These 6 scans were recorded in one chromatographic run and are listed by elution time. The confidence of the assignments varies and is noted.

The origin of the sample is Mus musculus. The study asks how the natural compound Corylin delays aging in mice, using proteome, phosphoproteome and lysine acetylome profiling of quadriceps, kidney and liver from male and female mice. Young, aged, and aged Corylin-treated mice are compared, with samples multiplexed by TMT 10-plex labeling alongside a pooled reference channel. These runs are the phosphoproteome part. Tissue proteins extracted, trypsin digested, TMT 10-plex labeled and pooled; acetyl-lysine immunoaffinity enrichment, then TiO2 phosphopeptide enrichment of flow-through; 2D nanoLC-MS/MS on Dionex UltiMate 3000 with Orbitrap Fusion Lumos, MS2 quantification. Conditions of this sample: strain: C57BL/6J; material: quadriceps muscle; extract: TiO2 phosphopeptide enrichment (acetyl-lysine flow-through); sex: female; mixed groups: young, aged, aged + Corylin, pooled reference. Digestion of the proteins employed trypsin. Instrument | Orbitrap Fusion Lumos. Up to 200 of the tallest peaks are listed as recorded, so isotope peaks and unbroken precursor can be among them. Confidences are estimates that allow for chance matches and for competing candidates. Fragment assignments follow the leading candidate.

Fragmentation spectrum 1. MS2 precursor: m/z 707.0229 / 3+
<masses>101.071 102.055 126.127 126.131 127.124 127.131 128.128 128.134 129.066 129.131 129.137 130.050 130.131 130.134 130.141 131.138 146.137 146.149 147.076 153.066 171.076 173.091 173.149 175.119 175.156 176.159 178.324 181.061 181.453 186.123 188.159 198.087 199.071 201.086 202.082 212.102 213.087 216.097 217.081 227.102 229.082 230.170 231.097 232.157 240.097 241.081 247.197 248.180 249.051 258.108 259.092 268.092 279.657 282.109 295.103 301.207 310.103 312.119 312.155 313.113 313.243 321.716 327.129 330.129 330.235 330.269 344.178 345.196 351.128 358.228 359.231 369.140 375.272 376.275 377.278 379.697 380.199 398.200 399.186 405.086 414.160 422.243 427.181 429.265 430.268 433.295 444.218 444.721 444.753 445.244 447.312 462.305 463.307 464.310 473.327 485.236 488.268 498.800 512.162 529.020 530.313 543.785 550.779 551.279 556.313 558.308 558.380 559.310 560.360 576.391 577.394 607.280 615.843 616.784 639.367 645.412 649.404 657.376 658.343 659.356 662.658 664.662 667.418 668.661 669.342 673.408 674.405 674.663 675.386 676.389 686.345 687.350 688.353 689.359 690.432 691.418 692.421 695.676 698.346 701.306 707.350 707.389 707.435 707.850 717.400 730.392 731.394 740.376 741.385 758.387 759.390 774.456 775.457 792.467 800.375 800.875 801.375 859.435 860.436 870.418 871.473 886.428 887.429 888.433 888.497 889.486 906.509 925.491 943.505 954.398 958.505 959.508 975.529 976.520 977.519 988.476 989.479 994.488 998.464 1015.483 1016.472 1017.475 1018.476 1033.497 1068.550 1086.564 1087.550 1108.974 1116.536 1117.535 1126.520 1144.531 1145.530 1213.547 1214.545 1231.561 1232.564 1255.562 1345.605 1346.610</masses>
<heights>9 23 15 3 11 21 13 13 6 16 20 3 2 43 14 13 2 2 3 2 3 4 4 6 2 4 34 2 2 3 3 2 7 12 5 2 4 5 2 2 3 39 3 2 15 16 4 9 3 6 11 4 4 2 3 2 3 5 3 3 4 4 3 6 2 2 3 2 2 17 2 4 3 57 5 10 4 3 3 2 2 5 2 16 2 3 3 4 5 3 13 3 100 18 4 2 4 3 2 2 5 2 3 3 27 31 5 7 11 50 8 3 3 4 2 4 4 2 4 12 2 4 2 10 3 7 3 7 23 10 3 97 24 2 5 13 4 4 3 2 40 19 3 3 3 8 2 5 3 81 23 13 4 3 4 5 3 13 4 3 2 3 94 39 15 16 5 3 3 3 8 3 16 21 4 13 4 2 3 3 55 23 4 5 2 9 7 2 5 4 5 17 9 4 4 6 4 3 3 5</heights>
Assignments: y1+ at 376.275 | y2+ at 463.307 | y2++ at 232.157 | y3+ at 576.391 | y4+ at 690.432 | y6+ at 888.497 | y6++ at 444.753 | y7+ at 975.529 | y7++ at 488.268 | b1+ at 358.228 | b2+ at 429.265 | b3+ at 558.308 | b4+ at 687.350 | b5+ at 758.387 | b6+ at 887.429 | b7+ at 1016.472 | b8+ at 1144.531 | b9+ at 1231.561 | y3-H2O+ at 558.380 | y4-NH3+ at 673.408 | y5-NH3+ at 774.456 | y6-NH3+ at 871.473 | y7-NH3+ at 958.505 | y8-NH3+ at 1086.564 | y8-NH3++ at 543.785 | b4-H2O+ at 669.342 | b5-H2O+ at 740.376 | b7-H2O+ at 998.464 | b8-H2O+ at 1126.520 | b9-H2O+ at 1213.547 | a1+ at 330.235 | a3+ at 530.313 | a4+ at 659.356 | a5+ at 730.392 | a6+ at 859.435 | a7+ at 988.476 | a8+ at 1116.536 | internal-N[Ammonia-loss]T-CO at 171.076 | internal-AE-CO at 173.091 | internal-N[Ammonia-loss]T-H2O at 181.061 | internal-QS-H2O at 198.087 | internal-N[Ammonia-loss]T at 199.071 | internal-AE at 201.086 | internal-QS at 216.097 | internal-EE-CO at 231.097 | internal-EQ-H2O at 240.097 | internal-EE-H2O at 241.081 | internal-EQ at 258.108 | internal-EE at 259.092 | internal-QSN[Ammonia-loss]-H2O at 295.103 | internal-AEE-H2O at 312.119 | internal-QSN[Ammonia-loss] at 313.113 | internal-AEE at 330.129 | internal-QSN[Ammonia-loss]T at 414.160 | Imm-Q at 101.071 | Imm-E at 102.055 | tag ion at 230.170 | tag reporter at 126.127 | tag reporter at 126.131 | tag reporter at 127.124 | tag reporter at 127.131 | tag reporter at 128.128 | tag reporter at 128.134 | tag reporter at 129.131 | tag reporter at 129.137 | tag reporter at 130.131 | tag reporter at 130.134 | tag reporter at 130.141 | tag reporter at 131.138 | b1+ isotope at 359.231 | y1+ isotope at 377.278 | b2+ isotope at 430.268 | y2+ isotope at 464.310 | b3+ isotope at 559.310 | y3+ isotope at 577.394 | y4-NH3+ isotope at 674.405 | b4+ isotope at 688.353 | b4+ 2nd isotope at 689.359 | a5+ isotope at 731.394 | b5-H2O+ isotope at 741.385 | b5+ isotope at 759.390 | y5-NH3+ isotope at 775.457 | a6+ isotope at 860.436 | b6+ isotope at 888.433 | y7-NH3+ isotope at 959.508 | a7+ isotope at 989.479 | b7+ isotope at 1017.475 | b7+ 2nd isotope at 1018.476 | a8+ isotope at 1117.535 | b8+ isotope at 1145.530 | b9-H2O+ isotope at 1214.545 | b9+ isotope at 1232.564
Proposed sequence: [TMT6plex]-QAEEAEEQSN[Ammonia-loss]TNLSK[TMT6plex], possible, 40% / [TMT6plex]-QAEEAEEQSNTN[Ammonia-loss]LSK[TMT6plex], unlikely, 30% / other, unlikely, 30%
The site of the modification is ambiguous.

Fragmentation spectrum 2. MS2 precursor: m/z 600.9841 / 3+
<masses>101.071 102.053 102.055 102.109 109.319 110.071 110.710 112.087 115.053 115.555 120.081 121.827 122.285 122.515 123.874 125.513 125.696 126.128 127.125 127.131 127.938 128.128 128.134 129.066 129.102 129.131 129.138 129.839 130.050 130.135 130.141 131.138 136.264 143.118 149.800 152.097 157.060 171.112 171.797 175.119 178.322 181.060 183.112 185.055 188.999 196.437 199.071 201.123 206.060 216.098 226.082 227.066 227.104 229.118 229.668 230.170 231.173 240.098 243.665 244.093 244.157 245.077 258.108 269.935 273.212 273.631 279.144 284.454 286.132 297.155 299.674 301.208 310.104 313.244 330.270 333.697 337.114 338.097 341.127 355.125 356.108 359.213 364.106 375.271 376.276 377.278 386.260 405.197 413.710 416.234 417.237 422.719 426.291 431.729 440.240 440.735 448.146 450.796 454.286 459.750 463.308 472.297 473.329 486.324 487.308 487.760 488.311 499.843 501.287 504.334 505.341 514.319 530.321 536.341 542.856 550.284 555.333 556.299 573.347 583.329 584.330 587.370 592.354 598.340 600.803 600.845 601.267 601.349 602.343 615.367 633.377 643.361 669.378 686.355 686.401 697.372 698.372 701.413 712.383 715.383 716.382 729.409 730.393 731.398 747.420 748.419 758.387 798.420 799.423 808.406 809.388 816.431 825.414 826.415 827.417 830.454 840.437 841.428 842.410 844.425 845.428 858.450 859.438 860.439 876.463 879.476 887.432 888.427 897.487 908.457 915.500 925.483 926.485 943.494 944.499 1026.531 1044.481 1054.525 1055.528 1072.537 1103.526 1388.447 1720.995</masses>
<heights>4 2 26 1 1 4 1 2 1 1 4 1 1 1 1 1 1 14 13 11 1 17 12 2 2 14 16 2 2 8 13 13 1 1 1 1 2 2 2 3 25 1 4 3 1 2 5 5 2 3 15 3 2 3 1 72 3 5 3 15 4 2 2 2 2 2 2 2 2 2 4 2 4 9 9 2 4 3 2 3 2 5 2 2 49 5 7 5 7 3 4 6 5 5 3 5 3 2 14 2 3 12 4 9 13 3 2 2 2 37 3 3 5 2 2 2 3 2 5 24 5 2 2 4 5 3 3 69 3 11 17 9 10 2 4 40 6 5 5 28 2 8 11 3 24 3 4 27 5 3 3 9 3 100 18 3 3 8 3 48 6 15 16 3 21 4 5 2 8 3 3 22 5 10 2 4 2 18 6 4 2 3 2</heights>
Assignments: no assignments
Proposed sequence: unknown

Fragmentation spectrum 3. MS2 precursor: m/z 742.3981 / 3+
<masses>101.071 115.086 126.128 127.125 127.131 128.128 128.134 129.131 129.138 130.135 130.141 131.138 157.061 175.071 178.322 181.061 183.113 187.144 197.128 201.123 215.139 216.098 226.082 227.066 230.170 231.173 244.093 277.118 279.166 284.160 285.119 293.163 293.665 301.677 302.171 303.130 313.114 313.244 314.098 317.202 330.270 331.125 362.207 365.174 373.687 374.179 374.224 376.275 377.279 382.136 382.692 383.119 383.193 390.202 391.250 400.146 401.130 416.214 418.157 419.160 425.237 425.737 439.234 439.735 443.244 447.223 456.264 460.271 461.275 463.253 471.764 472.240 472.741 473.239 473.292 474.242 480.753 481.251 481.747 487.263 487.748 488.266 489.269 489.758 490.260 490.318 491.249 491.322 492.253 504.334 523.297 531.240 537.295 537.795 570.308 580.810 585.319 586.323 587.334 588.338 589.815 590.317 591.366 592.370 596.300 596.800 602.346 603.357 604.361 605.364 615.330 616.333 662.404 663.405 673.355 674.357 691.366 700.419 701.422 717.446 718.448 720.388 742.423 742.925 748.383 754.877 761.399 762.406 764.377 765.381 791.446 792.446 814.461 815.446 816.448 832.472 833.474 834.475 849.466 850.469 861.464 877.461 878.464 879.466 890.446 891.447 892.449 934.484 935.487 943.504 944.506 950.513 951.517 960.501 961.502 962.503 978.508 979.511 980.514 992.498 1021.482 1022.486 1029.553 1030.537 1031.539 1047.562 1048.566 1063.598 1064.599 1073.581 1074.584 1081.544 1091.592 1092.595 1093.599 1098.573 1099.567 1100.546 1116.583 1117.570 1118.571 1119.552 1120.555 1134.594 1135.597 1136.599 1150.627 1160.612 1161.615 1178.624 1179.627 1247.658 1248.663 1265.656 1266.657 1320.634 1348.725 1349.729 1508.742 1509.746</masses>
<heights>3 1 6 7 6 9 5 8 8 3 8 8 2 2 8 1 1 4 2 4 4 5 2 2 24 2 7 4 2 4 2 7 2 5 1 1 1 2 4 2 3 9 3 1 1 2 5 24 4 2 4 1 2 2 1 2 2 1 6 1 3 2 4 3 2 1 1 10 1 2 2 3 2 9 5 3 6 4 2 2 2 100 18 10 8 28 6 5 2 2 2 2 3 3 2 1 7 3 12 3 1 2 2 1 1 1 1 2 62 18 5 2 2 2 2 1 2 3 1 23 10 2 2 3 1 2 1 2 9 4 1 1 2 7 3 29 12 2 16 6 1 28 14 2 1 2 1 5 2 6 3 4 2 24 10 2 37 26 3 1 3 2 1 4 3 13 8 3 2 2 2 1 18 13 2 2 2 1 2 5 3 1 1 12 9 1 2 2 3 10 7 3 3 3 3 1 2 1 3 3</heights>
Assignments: no assignments
Proposed sequence: not identified

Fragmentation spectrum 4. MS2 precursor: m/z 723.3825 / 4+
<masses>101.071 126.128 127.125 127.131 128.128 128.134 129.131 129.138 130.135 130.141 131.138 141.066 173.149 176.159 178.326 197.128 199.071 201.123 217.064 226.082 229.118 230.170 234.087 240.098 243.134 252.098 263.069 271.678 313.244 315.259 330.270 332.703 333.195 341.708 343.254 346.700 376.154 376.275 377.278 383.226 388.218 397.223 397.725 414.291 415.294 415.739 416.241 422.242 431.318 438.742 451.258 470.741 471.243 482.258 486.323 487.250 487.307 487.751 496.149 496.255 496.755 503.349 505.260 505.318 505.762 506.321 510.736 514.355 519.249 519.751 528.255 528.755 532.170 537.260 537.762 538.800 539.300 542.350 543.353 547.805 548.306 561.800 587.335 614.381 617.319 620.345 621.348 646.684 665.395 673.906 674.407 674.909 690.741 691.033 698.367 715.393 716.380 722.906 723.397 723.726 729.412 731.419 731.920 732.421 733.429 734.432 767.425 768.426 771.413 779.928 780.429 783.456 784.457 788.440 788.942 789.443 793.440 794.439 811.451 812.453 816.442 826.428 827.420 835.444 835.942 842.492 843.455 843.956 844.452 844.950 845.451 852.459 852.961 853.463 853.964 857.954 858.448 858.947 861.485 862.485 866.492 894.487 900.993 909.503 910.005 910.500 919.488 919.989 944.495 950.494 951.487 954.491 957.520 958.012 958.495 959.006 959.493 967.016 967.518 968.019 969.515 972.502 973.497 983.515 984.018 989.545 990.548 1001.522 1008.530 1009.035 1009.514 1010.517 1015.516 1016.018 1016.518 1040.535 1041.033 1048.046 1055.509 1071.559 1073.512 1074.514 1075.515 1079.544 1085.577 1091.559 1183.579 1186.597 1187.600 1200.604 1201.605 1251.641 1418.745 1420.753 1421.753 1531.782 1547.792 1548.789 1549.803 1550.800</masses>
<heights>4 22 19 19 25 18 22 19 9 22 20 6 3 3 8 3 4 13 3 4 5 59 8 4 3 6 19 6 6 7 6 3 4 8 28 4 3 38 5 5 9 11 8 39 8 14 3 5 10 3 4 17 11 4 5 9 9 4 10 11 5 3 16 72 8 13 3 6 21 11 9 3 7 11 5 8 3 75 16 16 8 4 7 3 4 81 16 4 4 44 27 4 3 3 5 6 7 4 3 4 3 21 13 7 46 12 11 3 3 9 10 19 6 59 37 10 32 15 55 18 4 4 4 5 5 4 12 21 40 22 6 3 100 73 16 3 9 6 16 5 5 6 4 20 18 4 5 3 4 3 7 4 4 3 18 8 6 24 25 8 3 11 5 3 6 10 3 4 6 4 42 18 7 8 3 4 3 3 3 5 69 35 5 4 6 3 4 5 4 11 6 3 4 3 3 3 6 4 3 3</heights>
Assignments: y1+ at 376.275 | y2+ at 505.318 | y3+ at 620.345 | y4+ at 733.429 | y5+ at 861.485 | y6+ at 989.545 | y7++ at 673.906 | y8++ at 731.419 | y9++ at 788.440 | y10++ at 852.961 | b1+ at 343.254 | b2+ at 414.291 | b3+ at 542.350 | b7+ at 972.502 | b9+ at 1186.597 | b13++ at 951.487 | b14++ at 1015.516 | b15++ at 1079.544 | y2-H2O+ at 487.307 | y5-H2O++ at 422.242 | y7-NH3++ at 665.395 | y9-NH3++ at 779.928 | y10-H2O++ at 843.956 | b7-H2O+ at 954.491 | a1+ at 315.259 | a3+ at 514.355 | internal-ES[Dehydrated] at 199.071 | internal-VE-CO at 201.123 | internal-VE at 229.118 | internal-K[TMT6plex]Q at 486.323 | internal-NDK[TMT6plex] at 587.335 | internal-K[TMT6plex]QQ at 614.381 | internal-NDK[TMT6plex]Q at 715.393 | internal-ENDK[TMT6plex] at 716.380 | internal-DK[TMT6plex]QQ at 729.412 | Imm-Q at 101.071 | tag ion at 230.170 | tag reporter at 126.128 | tag reporter at 127.125 | tag reporter at 127.131 | tag reporter at 128.128 | tag reporter at 128.134 | tag reporter at 129.131 | tag reporter at 129.138 | tag reporter at 130.135 | tag reporter at 130.141 | tag reporter at 131.138 | y1+ isotope at 377.278 | b2+ isotope at 415.294 | y2+ isotope at 506.321 | b3+ isotope at 543.353 | y3+ isotope at 621.348 | y7++ isotope at 674.407 | y7++ 2nd isotope at 674.909 | y8++ isotope at 731.920 | y8++ 2nd isotope at 732.421 | y4+ isotope at 734.432 | y9-NH3++ isotope at 780.429 | y9++ isotope at 788.942 | y9++ 2nd isotope at 789.443 | y10-H2O++ isotope at 844.452 | y10-H2O++ 2nd isotope at 844.950 | y10-H2O++ 3rd isotope at 845.451 | y10++ isotope at 853.463 | y10++ 2nd isotope at 853.964 | y5+ isotope at 862.485 | b7+ isotope at 973.497 | y6+ isotope at 990.548 | b14++ isotope at 1016.018 | b14++ 2nd isotope at 1016.518 | b9+ isotope at 1187.600
Proposed sequence: [TMT6plex]-LAQES[Dehydrated]TMDVENDK[TMT6plex]QQLDEK[TMT6plex], possible, 50% / [TMT6plex]-LAQEST[Dehydrated]MDVENDK[TMT6plex]QQLDEK[TMT6plex], unlikely, 25% / [TMT6plex]-LAQE[Dehydrated]STMDVENDK[TMT6plex]QQLDEK[TMT6plex], unlikely, 10% / other, unlikely, 15%
The site of the modification is ambiguous.

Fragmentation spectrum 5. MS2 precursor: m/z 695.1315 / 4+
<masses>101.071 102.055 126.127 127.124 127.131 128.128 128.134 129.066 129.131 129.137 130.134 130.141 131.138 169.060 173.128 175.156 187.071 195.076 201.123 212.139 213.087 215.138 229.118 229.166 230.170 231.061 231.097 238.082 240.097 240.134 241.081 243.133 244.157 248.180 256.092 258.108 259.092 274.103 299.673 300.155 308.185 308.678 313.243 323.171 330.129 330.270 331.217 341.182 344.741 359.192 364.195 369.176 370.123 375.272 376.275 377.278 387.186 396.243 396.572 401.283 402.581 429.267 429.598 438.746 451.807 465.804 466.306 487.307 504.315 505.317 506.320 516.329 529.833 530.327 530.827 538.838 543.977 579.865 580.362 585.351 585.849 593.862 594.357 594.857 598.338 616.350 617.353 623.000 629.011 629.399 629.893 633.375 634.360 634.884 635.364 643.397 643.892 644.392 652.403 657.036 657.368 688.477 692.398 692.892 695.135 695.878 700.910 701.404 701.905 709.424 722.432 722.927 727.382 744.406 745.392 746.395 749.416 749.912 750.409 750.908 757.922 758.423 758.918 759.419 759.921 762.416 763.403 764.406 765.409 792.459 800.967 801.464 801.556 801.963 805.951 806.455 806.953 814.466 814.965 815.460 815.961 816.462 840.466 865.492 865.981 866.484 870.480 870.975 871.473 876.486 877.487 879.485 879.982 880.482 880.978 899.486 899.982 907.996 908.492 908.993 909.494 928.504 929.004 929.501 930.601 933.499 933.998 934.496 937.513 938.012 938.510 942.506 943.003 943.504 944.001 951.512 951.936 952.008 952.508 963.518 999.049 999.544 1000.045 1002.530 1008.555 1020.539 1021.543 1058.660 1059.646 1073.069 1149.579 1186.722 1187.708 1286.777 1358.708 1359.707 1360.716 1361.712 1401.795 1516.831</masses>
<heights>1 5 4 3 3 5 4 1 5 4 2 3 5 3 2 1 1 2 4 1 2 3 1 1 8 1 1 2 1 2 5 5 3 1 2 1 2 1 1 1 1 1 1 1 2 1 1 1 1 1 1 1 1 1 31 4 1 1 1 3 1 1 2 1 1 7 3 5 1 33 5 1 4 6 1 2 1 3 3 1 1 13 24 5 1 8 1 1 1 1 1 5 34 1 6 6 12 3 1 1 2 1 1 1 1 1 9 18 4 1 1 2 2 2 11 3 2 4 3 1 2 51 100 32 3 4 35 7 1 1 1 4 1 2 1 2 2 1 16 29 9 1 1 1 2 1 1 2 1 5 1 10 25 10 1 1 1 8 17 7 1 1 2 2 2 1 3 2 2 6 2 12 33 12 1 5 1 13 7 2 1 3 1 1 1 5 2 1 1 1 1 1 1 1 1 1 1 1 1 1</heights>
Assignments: y1+ at 376.275 | y2+ at 505.317 | y3+ at 634.360 | y4+ at 763.403 | y5+ at 876.486 | y5++ at 438.746 | y6+ at 963.518 | y7+ at 1020.539 | y8+ at 1149.579 | b1+ at 331.217 | b2+ at 688.477 | b2++ at 344.741 | b3+ at 801.556 | b3++ at 401.283 | b4+ at 930.601 | b4++ at 465.804 | b5+ at 1058.660 | b5++ at 529.833 | b6+ at 1186.722 | b6++ at 593.862 | b7++ at 643.397 | b8++ at 700.910 | b9++ at 758.423 | b10++ at 814.965 | b11++ at 879.485 | b12++ at 907.996 | b13++ at 951.512 | y2-H2O+ at 487.307 | y2-H2O++ at 244.157 | y3-H2O+ at 616.350 | y3-H2O++ at 308.678 | y4-H2O+ at 745.392 | y7-H2O+ at 1002.530 | b6-NH3++ at 585.351 | b7-NH3++ at 634.884 | b8-NH3++ at 692.398 | b9-H2O++ at 749.416 | b9-NH3++ at 749.912 | b10-NH3++ at 806.455 | b11-H2O++ at 870.480 | b11-NH3++ at 870.975 | b12-NH3++ at 899.486 | b13-H2O++ at 942.506 | b13-NH3++ at 943.003 | b14-H2O++ at 999.049 | b14-NH3++ at 999.544 | internal-EG-H2O at 169.060 | internal-SL-CO at 173.128 | internal-EG at 187.071 | internal-SL at 201.123 | internal-LE-CO at 215.138 | internal-DL at 229.118 | internal-DD at 231.061 | internal-EQ[Deamidated]-CO at 231.097 | internal-EQ-H2O at 240.097 | internal-EQ[Deamidated]-H2O at 241.081 | internal-LE at 243.133 | internal-EGS-H2O at 256.092 | internal-EQ at 258.108 | internal-EQ[Deamidated] at 259.092 | internal-EGS at 274.103 | internal-LEG at 300.155 | internal-VDD at 330.129 | internal-LEGS at 387.186 | Imm-Q at 101.071 | Imm-E at 102.055 | tag ion at 230.170 | tag reporter at 126.127 | tag reporter at 127.124 | tag reporter at 127.131 | tag reporter at 128.128 | tag reporter at 128.134 | tag reporter at 129.131 | tag reporter at 129.137 | tag reporter at 130.134 | tag reporter at 130.141 | tag reporter at 131.138 | y1+ isotope at 377.278 | b4++ isotope at 466.306 | y2+ isotope at 506.320 | b6-NH3++ isotope at 585.849 | y3-H2O+ isotope at 617.353 | y3+ isotope at 635.364 | y4-H2O+ isotope at 746.395 | b9-NH3++ isotope at 750.409 | b9-NH3++ 2nd isotope at 750.908 | y4+ isotope at 764.406 | y4+ 2nd isotope at 765.409 | b10-NH3++ isotope at 806.953 | b10++ isotope at 815.460 | b10++ 2nd isotope at 815.961 | b10++ 3rd isotope at 816.462 | b11-NH3++ isotope at 871.473 | y5+ isotope at 877.487 | b12-NH3++ isotope at 899.982 | b12++ isotope at 908.492 | b12++ 2nd isotope at 908.993 | b12++ 3rd isotope at 909.494 | b13-NH3++ isotope at 943.504 | b13-NH3++ 2nd isotope at 944.001 | b14-NH3++ isotope at 1000.045 | y7+ isotope at 1021.543
Proposed sequence: [TMT6plex]-TK[TMT6plex]LEQQVDDLEGSLEQ[Deamidated]EK[TMT6plex], possible, 60% / [TMT6plex]-TK[TMT6plex]LEQ[Deamidated]QVDDLEGSLEQEK[TMT6plex], unlikely, 20% / [TMT6plex]-TK[TMT6plex]LEQQ[Deamidated]VDDLEGSLEQEK[TMT6plex], unlikely, 10%
The site of the modification is ambiguous.

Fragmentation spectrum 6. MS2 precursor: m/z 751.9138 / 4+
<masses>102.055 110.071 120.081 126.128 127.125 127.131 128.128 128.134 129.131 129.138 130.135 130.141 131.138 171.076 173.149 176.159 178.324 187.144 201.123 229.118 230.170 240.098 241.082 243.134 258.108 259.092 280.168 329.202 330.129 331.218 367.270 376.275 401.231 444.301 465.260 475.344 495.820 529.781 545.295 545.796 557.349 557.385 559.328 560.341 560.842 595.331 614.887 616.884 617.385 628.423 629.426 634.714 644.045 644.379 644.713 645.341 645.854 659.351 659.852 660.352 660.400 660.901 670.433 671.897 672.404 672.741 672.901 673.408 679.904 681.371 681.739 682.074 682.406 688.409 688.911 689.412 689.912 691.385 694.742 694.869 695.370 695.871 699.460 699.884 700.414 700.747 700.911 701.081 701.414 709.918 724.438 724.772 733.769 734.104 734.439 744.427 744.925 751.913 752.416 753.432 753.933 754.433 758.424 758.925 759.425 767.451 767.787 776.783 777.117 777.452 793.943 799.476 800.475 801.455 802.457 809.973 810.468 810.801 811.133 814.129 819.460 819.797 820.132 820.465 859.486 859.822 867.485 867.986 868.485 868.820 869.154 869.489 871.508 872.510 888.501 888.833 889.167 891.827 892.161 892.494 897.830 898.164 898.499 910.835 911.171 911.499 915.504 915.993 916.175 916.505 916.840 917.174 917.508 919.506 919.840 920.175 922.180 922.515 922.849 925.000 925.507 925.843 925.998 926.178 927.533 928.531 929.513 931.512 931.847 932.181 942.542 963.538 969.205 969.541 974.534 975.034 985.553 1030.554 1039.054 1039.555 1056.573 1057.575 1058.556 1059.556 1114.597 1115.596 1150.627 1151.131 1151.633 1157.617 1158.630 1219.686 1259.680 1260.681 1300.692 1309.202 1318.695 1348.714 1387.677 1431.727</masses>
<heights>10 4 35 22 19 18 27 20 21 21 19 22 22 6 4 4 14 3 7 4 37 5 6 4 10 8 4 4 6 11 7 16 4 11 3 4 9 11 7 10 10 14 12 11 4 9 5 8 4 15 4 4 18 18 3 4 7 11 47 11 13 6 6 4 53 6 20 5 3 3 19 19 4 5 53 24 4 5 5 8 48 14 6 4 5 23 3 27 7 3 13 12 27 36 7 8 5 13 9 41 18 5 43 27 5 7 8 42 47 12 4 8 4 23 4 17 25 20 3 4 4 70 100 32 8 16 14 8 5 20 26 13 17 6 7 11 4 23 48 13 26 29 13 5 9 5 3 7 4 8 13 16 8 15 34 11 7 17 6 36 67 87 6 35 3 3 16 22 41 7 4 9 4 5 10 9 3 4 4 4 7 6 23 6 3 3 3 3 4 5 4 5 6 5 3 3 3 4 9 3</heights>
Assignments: y1+ at 376.275 | y2++ at 367.270 | y4++ at 495.820 | y5++ at 560.341 | y6++ at 616.884 | y7++ at 660.400 | y8++ at 688.911 | y10++ at 809.973 | y11++ at 867.485 | y12++ at 925.000 | y13++ at 974.534 | b1+ at 331.218 | b2+ at 559.328 | b2++ at 280.168 | b4+ at 801.455 | b4++ at 401.231 | b5+ at 929.513 | b5++ at 465.260 | y8-H2O++ at 679.904 | y9-H2O++ at 744.427 | y12-H2O++ at 915.993 | precursor++++ at 751.913 | internal-VDD at 330.129 | Imm-E at 102.055 | tag ion at 230.170 | tag reporter at 126.128 | tag reporter at 127.125 | tag reporter at 127.131 | tag reporter at 128.128 | tag reporter at 128.134 | tag reporter at 129.131 | tag reporter at 129.138 | tag reporter at 130.135 | tag reporter at 130.141 | tag reporter at 131.138 | y5++ isotope at 560.842 | y6++ isotope at 617.385 | y7++ isotope at 660.901 | y8++ isotope at 689.412 | y8++ 2nd isotope at 689.912 | y9-H2O++ isotope at 744.925 | b4+ isotope at 802.457 | y10++ isotope at 810.468 | y11++ isotope at 867.986 | y11++ 2nd isotope at 868.485 | y12++ isotope at 925.507 | y13++ isotope at 975.034
Proposed sequence: [TMT6plex]-TK[Succinyl]LEQQVDDLEGSLEQEK[TMT6plex]K[TMT6plex], probable, 90%
PTMs: a TMT 6/10/11-plex tag on the N-terminus, succinylation on K2, a TMT 6/10/11-plex tag on K18 and a TMT 6/10/11-plex tag on K19; Mass error: +1.3 ppm; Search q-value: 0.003